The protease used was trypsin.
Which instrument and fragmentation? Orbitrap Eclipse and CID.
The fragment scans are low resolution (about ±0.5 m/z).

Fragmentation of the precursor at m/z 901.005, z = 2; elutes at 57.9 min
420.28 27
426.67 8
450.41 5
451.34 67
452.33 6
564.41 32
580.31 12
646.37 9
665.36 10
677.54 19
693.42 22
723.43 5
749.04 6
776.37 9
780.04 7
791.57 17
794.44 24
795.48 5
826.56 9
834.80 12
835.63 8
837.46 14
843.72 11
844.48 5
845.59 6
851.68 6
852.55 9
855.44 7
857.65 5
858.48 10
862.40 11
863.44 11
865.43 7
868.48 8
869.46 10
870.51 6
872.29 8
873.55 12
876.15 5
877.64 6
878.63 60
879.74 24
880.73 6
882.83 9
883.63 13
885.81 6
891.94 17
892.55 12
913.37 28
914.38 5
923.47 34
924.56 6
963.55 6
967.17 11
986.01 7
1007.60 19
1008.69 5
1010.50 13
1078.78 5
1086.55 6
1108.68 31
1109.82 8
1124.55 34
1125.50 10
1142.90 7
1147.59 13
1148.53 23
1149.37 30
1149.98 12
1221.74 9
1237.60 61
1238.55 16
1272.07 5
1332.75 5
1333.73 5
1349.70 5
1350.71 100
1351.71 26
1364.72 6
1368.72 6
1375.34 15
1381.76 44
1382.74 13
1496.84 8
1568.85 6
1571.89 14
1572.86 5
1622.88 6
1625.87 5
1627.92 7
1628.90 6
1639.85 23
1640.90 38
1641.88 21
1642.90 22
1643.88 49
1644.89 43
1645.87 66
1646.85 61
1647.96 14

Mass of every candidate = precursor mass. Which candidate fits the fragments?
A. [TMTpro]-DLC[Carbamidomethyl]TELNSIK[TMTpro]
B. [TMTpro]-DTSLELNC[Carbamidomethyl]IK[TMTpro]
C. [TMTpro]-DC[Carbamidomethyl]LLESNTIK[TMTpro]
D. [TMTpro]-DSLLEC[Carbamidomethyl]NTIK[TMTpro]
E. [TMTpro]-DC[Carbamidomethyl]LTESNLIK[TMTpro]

Answer: E

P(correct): 0.99
Ions assigned: b9 1350.71, y1 451.34, b8 1237.60, y5 878.63, y9 1381.76, b5 923.47, b7 1124.55, y2 564.41, y7 1108.68, b1 420.28, b9 13C 1351.71, b4 794.44, y5 13C 879.74, b3 693.42, y6 1007.60, y3 677.54, y4 791.57, precursor-H2O^2 891.94, b8 13C 1238.55, b6 1010.50, y9 13C 1382.74, b2 580.31, b7 13C 1125.50, a3 665.36, y8 1221.74, b4-H2O 776.37, y7 13C 1109.82, y1 13C 452.33, b5 13C 924.56, y9-NH3 1364.72, b9-H2O 1332.75, y6 13C 1008.69, b4 13C 795.48